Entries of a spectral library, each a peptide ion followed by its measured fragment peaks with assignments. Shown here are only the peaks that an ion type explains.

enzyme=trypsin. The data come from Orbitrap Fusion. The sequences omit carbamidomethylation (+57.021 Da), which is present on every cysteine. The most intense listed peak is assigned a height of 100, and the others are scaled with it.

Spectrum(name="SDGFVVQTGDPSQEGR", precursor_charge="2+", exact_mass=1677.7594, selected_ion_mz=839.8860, masses=np.array([175.119, 205.095, 228.134, 232.140, 260.087, 320.123, 329.180, 379.161, 389.143, 407.156, 478.228, 506.225, 673.322, 788.353, 845.377, 946.424, 1057.463, 1074.482, 1173.555]), heights=np.array([11, 6, 5, 6, 21, 10, 6, 19, 7, 33, 10, 30, 100, 10, 23, 37, 23, 33, 33]), annotation=["y1", "internal GF", "internal VQ", "y2", "b3", "internal DGF", "internal VQT", "a4", "b4-H2O", "b4", "a5", "b5", "y6", "y7", "y8", "y9", "y10-NH3", "y10", "y11"])
Reliability: very high

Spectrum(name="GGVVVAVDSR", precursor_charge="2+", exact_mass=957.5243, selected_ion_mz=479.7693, masses=np.array([72.081, 87.056, 112.087, 158.092, 175.118, 186.123, 214.117, 262.149, 285.191, 313.187, 476.246, 529.271, 547.281, 646.346, 745.415]), heights=np.array([100, 6, 5, 5, 17, 6, 27, 26, 6, 13, 5, 10, 20, 19, 7]), annotation=["immonium V", "a2", "immonium R-NH3", "y1-NH3", "y1", "a3", "b3", "y2", "a4", "b4", "y4", "y5-H2O", "y5", "y6", "y7"])
Reliability: very high

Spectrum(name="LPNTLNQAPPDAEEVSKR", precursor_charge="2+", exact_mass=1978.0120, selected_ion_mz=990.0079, masses=np.array([175.118, 212.102, 295.140, 313.150, 390.246, 408.225, 426.236, 618.354, 818.439, 819.425, 835.431, 852.446, 924.475, 933.471, 981.004, 1030.516, 1127.566, 1198.608, 1326.641, 1440.693]), heights=np.array([15, 4, 5, 9, 3, 12, 10, 3, 21, 9, 11, 4, 13, 11, 4, 11, 100, 28, 10, 26]), annotation=["y1", "internal PN", "internal PNT-H2O", "internal PNT", "y3", "b4-H2O", "b4", "y5", "y7", "y15-NH3++", "b8-NH3", "b8", "y17-H2O++", "y8", "prec-H2O++", "y9", "y10", "y11", "y12", "y13"])
Reliability: very high